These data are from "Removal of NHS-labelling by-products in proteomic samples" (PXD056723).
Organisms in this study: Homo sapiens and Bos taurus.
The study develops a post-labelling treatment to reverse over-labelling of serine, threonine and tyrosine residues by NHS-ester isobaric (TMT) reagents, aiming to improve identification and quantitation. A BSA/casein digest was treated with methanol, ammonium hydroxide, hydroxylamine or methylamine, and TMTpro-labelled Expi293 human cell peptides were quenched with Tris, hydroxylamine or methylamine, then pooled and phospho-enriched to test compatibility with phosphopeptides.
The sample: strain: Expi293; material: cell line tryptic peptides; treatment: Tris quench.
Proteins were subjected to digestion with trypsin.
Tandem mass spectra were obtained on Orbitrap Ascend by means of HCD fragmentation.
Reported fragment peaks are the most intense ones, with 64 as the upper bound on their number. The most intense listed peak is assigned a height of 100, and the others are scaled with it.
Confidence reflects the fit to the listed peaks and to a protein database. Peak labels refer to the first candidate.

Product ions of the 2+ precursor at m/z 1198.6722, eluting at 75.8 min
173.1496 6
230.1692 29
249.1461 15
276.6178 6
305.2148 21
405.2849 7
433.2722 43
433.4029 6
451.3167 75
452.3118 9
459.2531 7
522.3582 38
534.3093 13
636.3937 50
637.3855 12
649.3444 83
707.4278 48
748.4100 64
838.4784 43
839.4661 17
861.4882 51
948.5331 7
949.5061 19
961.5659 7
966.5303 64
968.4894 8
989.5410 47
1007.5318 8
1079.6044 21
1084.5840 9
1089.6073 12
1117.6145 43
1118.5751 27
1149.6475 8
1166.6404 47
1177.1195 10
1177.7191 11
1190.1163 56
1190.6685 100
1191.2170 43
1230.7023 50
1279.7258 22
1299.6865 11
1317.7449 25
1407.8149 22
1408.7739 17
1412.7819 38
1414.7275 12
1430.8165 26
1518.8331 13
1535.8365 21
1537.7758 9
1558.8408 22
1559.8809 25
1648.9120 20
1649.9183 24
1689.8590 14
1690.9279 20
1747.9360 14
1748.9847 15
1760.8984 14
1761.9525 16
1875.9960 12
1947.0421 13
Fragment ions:
  305.2148 whole tag
  405.2849 a1
  433.2722 b1
  451.3167 y1
  522.3582 y2
  534.3093 b2
  636.3937 y3
  649.3444 b3
  707.4278 y4
  748.4100 b4
  838.4784 y5
  861.4882 b5
  949.5061 y6-NH3
  966.5303 y6
  989.5410 b6
  1079.6044 y7
  1089.6073 a7
  1117.6145 b7
  1149.6475 y8-NH3
  1166.6404 y8
  1230.7023 b8
  1279.7258 y9
  1317.7449 b9
  1407.8149 y10
  1412.7819 b10-H2O
  1430.8165 b10
  1518.8331 y11-NH3
  1535.8365 y11
  1558.8408 b11
  1648.9120 y12
  1649.9183 y12 isotope
  1947.0421 y15-NH3
Possible peptides:
#1 (+304.21)-QTDVLQQLSIQMANAK(+304.21) - 99%
Modifications: a TMTpro tag on the N-terminus and a TMTpro tag on K16
Precursor error: -3.8 ppm
Precursor neutral mass: 2395.330 Da
Residues the ladder does not order: none